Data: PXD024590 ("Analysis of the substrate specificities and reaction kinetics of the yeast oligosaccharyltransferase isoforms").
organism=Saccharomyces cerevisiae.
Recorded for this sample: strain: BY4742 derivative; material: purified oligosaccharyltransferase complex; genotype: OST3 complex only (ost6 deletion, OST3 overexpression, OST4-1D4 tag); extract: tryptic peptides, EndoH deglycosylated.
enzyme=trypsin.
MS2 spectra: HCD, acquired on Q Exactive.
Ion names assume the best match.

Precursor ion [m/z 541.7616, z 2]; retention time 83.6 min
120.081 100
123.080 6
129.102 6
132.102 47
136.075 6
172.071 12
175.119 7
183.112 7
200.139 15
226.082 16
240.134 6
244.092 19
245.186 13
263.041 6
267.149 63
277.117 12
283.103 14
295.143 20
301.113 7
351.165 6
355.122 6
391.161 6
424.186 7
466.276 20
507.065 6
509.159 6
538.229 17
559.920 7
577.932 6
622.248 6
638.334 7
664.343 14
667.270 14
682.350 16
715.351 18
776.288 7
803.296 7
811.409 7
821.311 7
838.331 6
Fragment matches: F immonium (120.08), y1 (132.10), internal GN (172.07), internal EN-H2O (226.08), internal EN (244.09), y2 (245.19), a2 (267.15), internal FE (277.12), internal NEG-H2O (283.10), b2 (295.14), internal NEG (301.11), internal FEN (391.16), b3 (424.19), b4 (538.23), b5 (667.27), b7-NH3 (821.31), b7 (838.33)
Best hit: FFENEGNIL
Confidence: near certain, 99%
Calculated monoisotopic mass: 1081.5080 Da; Backbone bonds with an ion: 6 of 8; Protein match: Dolichyl-diphosphooligosaccharide--protein glycosyltransferase subunit WBP1 (WBP1, P33767); Position in protein: 102-110; Precursor neutral mass: 1081.509 Da; Residues whose order the peaks leave open: G6-N7